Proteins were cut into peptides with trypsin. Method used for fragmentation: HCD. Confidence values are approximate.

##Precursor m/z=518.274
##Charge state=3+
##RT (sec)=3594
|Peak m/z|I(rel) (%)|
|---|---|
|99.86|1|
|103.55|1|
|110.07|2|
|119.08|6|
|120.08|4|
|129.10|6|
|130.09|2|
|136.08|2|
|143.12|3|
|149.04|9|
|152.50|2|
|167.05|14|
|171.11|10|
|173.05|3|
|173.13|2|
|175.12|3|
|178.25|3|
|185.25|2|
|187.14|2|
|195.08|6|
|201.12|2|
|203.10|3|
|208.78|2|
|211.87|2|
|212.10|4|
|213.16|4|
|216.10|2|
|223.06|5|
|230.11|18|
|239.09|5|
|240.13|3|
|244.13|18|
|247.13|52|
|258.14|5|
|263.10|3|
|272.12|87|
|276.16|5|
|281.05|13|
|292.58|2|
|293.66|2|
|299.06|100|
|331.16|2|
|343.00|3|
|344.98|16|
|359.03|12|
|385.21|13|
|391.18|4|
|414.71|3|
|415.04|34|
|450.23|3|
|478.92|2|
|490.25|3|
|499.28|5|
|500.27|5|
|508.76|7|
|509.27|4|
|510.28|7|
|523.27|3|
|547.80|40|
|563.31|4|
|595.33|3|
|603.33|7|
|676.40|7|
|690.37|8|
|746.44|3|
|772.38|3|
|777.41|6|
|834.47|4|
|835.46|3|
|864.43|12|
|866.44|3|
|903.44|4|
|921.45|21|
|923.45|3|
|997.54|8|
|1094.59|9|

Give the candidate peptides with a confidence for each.
TQTQPPSHLLSTSR
Estimated probability: 99%

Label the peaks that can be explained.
{"imm(H)": 110.07, "y(1)": 175.12, "b(2)-H2O": 212.10, "b(2)": 230.11, "b(3)": 331.16, "y(4)": 450.23, "y(9) 2+": 499.28, "y(10) 2+": 547.80, "y(5)": 563.31, "y(6)": 676.40, "y(9)": 997.54, "y(10)": 1094.59}
Further peaks fit a co-eluting peptide: LGSSSLVDEK/2 at m/z 517.77, with b(2) 171.11, b(3) 258.14, y(2) 276.16, y(3) 391.18, y(4) 490.25, y(6) 690.37, y(8) 864.43, y(9) 921.45